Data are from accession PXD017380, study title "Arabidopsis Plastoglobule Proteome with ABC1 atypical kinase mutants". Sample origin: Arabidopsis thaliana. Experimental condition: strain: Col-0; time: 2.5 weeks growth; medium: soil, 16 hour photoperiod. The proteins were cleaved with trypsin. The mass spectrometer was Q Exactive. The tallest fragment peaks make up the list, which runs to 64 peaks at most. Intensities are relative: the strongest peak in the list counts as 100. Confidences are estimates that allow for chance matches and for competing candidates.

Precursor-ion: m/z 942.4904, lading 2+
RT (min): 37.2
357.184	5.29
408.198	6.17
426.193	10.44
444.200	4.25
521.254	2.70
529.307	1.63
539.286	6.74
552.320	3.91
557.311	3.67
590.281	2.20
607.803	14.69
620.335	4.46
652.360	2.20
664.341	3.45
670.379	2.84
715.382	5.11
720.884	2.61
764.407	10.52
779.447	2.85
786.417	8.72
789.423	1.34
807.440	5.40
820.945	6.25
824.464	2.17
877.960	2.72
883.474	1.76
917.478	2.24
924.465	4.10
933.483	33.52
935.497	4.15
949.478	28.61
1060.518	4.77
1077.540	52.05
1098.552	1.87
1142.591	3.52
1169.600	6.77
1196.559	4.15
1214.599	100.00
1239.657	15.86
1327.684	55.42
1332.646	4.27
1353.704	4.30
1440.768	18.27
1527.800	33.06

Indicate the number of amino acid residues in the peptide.
It contains 15 residues.

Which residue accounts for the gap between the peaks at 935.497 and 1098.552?
Between the peaks lies a gap of 163.055, matching tyrosine (Y), for which the residue mass is 163.063.

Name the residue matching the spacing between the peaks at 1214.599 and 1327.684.
Measured gap 113.085 versus residue mass 113.084: a match to leucine or isoleucine (L/I).

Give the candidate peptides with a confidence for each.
{"ENISLLHQYAYYTIR": "99%"}

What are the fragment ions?
539.286  b(5)-H2O
552.320  y(4)
607.803  y(9) 2+
664.341  y(10) 2+
670.379  b(6)
715.382  y(5)
720.884  y(11) 2+
764.407  y(12) 2+
779.447  a(7)
786.417  y(6)
789.423  b(7)-H2O
807.440  b(7)
820.945  y(13) 2+
877.960  y(14) 2+
917.478  b(8)-H2O
933.483  precursor-H2O 2+
935.497  b(8)
949.478  y(7)
1060.518  y(8)-NH3
1077.540  y(8)
1098.552  b(9)
1169.600  b(10)
1214.599  y(9)
1327.684  y(10)
1440.768  y(11)
1527.800  y(12)

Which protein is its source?
(thale cress) hypothetical protein (AT9943_LOCUS3214, A0A7G2E0W2), residues 292 to 306 (shared; other genes: 4).

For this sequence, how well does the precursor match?
The calculated m/z equals 942.4862; accordingly, the error equals +4.5 ppm.

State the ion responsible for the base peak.
m/z 1214.599 corresponds to y(9), i.e. the last 9 residues (HQYAYYTIR), charge 1+.